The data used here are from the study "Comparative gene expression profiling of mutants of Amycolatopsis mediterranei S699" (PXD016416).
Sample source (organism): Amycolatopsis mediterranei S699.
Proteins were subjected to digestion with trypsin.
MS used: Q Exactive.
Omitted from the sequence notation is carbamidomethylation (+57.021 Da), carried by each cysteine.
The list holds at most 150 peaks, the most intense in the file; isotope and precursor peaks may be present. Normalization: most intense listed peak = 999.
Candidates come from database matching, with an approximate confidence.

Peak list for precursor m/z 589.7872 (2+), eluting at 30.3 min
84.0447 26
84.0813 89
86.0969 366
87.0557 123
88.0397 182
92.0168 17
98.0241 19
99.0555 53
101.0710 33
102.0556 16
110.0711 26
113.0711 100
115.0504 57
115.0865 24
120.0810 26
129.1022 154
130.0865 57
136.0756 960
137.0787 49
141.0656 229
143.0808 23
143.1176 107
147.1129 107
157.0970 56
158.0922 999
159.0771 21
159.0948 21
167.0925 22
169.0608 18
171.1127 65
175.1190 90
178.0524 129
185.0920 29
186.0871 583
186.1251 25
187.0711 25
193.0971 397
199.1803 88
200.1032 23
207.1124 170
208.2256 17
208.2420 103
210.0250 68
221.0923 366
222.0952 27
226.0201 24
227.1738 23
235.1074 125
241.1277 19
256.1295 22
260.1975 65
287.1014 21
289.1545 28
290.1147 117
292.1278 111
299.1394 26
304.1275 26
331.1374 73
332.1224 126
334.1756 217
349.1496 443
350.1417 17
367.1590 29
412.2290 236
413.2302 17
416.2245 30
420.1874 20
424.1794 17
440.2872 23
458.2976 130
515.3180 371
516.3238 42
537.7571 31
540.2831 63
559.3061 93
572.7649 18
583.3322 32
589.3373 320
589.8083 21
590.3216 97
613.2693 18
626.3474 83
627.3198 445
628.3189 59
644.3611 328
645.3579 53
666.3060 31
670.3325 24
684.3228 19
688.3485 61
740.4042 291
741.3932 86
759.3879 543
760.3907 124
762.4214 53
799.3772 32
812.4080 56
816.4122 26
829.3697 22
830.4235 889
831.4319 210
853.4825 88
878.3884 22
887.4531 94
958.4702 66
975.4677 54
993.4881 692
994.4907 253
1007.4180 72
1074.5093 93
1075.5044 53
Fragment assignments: 147.1129 is y1 +K | 260.1975 is y2 +L | 458.2976 is y4 +PT | 515.3180 is y5 +G | 644.3611 is y6 +E | 759.3879 is y7 +D | 830.4235 is y8 +A | 993.4881 is y9 +Y | 186.0871 is b2 +NA | 349.1496 is b3 +Y | 420.1874 is b4 +A | 129.1022 is y1-H2O | 130.0865 is y1-NH3 | 440.2872 is y4-H2O | 626.3474 is y6-H2O | 812.4080 is y8-H2O | 169.0608 is b2-NH3 | 331.1374 is b3-H2O | 332.1224 is b3-NH3 | 87.0557 is a1 | 158.0922 is a2 | 159.0771 is internal-AD-CO | 187.0711 is internal-AD | 207.1124 is internal-AY-CO | 235.1074 is internal-AY | 256.1295 is internal-GPT | 84.0447 is Imm-E-H2O | 84.0813 is Imm-K-NH3 | 86.0969 is Imm-L/I | 88.0397 is Imm-D | 102.0556 is Imm-E | 136.0756 is Imm-Y | 137.0787 is Imm-Y isotope | 159.0948 is a2 isotope | 516.3238 is y5 isotope | 760.3907 is y7 isotope | 831.4319 is y8 isotope | 994.4907 is y9 isotope
Candidates:
#1 NAYADEGPTLK (confidence 99%)
Molecular formula: C51H79N13O19 | Mass error: -1.4 ppm | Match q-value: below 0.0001 | Protein match: Large ribosomal subunit protein uL22 (rplV, A0A9R0U636) | Protein positions: 86-96 | Organism: Amycolatopsis mediterranei | Precursor neutral mass: 1177.560 Da | Order not shown by the fragments: N1-A2, P8-T9
Likely also present: GYAAQEPDSLK (2+), giving 221.0923 is b2 | 292.1278 is b3 | 559.3061 is y5 | 688.3485 is y6 | 816.4122 is y7